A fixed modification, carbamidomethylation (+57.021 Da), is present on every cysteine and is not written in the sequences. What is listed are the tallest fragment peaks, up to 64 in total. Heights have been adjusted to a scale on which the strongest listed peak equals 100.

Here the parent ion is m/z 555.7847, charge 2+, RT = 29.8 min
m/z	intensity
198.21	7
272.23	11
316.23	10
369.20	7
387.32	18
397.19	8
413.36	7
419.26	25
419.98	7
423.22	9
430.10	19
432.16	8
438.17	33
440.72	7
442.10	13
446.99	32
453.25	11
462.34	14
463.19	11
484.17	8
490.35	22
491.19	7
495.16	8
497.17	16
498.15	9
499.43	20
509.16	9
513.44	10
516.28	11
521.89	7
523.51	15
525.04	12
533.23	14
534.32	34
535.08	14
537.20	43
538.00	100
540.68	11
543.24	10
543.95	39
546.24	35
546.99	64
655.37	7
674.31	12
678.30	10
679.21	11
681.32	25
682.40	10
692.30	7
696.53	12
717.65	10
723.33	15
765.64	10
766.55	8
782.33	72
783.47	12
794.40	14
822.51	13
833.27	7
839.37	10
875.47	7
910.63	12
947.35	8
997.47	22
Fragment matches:
- y2, 272.23
- y3, 419.26
- y4, 534.32
- y5, 681.32
- y6, 782.33
- y8, 997.47
- y8²⁺, 499.43
- b4, 430.10
- b6, 692.30
- b7, 839.37
- y4-H2O, 516.28
- b6-H2O, 674.31
- prec-H2O²⁺, 546.99
- y5 iso1, 682.40
- y6 iso1, 783.47
Call: ISQTFDFPR (99%)
Modifications: none | Calculated monoisotopic mass: 1109.5506 Da | Precursor error: +3.9 ppm | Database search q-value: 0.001 | Taxon: Trypanosoma brucei

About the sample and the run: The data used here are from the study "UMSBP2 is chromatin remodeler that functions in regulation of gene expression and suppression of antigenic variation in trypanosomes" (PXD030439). Species sampled: Trypanosoma brucei. Experimental condition: material: cell lysate; treatment: affinity pull-down with TbUMSBP2 bait; extract: high-salt eluate, SDS-PAGE gel band, tryptic digest. Proteolysis: trypsin. MS instrument: LTQ Orbitrap | fragmentation: CID. The fragment scans are low resolution (about ±0.5 m/z).